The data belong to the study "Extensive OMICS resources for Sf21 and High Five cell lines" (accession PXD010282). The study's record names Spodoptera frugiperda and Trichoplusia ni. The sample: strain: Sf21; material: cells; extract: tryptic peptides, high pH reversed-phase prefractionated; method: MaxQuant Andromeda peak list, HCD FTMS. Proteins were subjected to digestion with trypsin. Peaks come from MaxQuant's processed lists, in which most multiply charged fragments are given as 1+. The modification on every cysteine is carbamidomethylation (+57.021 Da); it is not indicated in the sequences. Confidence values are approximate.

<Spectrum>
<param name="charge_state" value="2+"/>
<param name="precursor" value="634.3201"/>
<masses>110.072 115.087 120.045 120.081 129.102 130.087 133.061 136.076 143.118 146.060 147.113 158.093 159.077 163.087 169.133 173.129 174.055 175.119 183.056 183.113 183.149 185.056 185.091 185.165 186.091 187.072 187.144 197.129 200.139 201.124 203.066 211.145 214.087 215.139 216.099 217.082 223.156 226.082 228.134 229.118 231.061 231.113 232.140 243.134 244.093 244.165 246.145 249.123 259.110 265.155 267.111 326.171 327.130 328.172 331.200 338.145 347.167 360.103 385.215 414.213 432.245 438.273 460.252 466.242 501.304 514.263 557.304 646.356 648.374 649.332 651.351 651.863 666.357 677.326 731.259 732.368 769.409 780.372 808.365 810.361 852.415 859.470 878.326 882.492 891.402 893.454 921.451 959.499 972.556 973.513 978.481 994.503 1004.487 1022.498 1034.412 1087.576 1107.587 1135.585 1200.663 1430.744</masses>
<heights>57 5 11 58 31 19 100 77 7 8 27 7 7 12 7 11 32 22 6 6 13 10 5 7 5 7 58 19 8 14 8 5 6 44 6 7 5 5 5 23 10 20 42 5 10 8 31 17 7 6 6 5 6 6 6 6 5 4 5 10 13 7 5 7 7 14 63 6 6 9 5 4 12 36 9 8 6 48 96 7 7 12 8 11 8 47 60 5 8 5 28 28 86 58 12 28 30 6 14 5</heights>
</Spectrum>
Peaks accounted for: [(133.061, "y1"), (136.076, "imm(Y)"), (228.134, "y2-H2O"), (229.118, "y2-NH3"), (246.145, "y2"), (385.215, "b3"), (514.263, "b4"), (649.332, "a5"), (677.326, "b5"), (780.372, "a6"), (808.365, "b6"), (893.454, "a7"), (921.451, "b7"), (994.503, "a8"), (1004.487, "b8-H2O"), (1022.498, "b8"), (1107.587, "a9"), (1135.585, "b9")]
Top candidate: LRDEYMITLN
ID confidence: 0.99
Next best: nothing close
PTMs: none; Chemical formula: C55H90N14O18S; Share of listed intensity explained: 42%; Precursor neutral mass: 1266.626 Da; Termini: one end was not made by the enzyme; Residues the ladder does not order: L1-D3